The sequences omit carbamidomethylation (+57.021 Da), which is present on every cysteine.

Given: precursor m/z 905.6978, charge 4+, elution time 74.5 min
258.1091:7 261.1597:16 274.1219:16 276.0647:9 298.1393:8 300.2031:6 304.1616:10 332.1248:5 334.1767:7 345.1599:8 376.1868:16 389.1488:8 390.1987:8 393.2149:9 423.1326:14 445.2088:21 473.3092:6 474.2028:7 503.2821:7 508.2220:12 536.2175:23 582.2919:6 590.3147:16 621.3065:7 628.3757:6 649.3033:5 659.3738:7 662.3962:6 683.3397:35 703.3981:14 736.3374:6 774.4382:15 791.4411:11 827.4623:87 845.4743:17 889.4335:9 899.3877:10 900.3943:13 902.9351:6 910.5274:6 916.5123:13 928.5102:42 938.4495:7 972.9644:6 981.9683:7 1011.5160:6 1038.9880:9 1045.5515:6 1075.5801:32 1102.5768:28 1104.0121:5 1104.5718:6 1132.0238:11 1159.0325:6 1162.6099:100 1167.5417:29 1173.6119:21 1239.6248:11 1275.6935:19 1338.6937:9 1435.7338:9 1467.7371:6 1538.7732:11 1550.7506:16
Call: GIYAAGNQLHVHDLADEASNEGAIAGEAAALSLGGEK
Assignment confidence: confident
Theoretical neutral mass: 3618.7550 Da
Explained intensity: 35%
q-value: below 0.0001
Neutral mass: 3618.762 Da
Explained peaks:
258.1091 7 int EGA
261.1597 16 ?
274.1219 16 ?
276.0647 9 ?
298.1393 8 ?
300.2031 6 ?
304.1616 10 ?
332.1248 5 ?
334.1767 7 b3
345.1599 8 ?
376.1868 16 ?
389.1488 8 ?
390.1987 8 y4
393.2149 9 ?
423.1326 14 ?
445.2088 21 ?
473.3092 6 ?
474.2028 7 ?
503.2821 7 y5
508.2220 12 ?
536.2175 23 ?
582.2919 6 ?
590.3147 16 y6
621.3065 7 ?
628.3757 6 ?
649.3033 5 ?
659.3738 7 ?
662.3962 6 ?
683.3397 35 ?
703.3981 14 y7
736.3374 6 ?
774.4382 15 y8
791.4411 11 ?
827.4623 87 y9-18
845.4743 17 y9
889.4335 9 ?
899.3877 10 ?
900.3943 13 ?
902.9351 6 b17^2
910.5274 6 ?
916.5123 13 y10
928.5102 42 ?
938.4495 7 b18^2
972.9644 6 ?
981.9683 7 b19^2
1011.5160 6 ?
1038.9880 9 b20^2
1045.5515 6 y11
1075.5801 32 ?
1102.5768 28 y12
1104.0121 5 ?
1104.5718 6 ?
1132.0238 11 b22^2
1159.0325 6 b23-17^2
1162.6099 100 ?
1167.5417 29 b23^2
1173.6119 21 y13
1239.6248 11 ?
1275.6935 19 ?
1338.6937 9 ?
1435.7338 9 ?
1467.7371 6 ?
1538.7732 11 ?
1550.7506 16 ?

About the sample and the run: The sample originates from Entamoeba histolytica HM-1:IMSS. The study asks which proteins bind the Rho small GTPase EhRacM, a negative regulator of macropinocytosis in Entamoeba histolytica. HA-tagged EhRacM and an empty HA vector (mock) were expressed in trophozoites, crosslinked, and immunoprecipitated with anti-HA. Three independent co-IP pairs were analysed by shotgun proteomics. Sample conditions: strain: HM-1:IMSS; material: trophozoites; genotype: HA-EhRacM overexpression; treatment: DSP crosslinking; medium: BIS medium; extract: anti-HA co-immunoprecipitation eluate. Proteolysis: trypsin. The data come from Orbitrap Fusion Lumos.